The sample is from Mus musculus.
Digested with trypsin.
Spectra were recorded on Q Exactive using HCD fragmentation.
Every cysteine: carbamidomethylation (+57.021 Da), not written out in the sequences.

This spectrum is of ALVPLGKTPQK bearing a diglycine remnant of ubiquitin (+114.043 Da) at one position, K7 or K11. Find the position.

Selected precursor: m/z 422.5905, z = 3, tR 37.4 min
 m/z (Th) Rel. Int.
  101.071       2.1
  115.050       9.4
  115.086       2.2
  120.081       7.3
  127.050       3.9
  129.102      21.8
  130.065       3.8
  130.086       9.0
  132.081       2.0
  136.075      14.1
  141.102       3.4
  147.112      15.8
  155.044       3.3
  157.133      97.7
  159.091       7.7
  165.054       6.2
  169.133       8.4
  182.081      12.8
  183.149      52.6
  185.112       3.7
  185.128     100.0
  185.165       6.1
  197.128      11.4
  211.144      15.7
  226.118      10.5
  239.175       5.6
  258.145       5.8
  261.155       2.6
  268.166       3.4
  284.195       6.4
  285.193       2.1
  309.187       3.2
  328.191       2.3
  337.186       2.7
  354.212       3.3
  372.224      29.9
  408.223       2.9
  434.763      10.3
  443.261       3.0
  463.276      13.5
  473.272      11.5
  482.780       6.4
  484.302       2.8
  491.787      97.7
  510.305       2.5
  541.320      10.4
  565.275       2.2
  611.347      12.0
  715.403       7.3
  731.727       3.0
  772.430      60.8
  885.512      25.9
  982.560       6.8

Result: site K7, ALVPLGK[GG]TPQK. The ions y1 at 147.112, y3 at 372.224 and y4 at 473.272 fit K7 and not K11.

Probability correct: 99%
Peak assignments:
101.07: immonium Q
129.10: y1-H2O
130.09: y1-NH3
147.11: y1
157.13: a2
169.13: internal-VP-CO
183.15: internal-PL-CO
185.13: b2
197.13: internal-VP
211.14: internal-PL
226.12: internal-PQ
258.15: y2-NH3
268.17: internal-PLG
284.20: b3
328.19: y8+++
354.21: y3-H2O
372.22: y3
443.26: y7++
473.27: y4
482.78: y8-H2O++
491.79: y8++
510.31: internal-PLGK[GG]
541.32: y9++
611.35: internal-PLGK[GG]T
715.40: y5
772.43: y6
885.51: y7
982.56: y8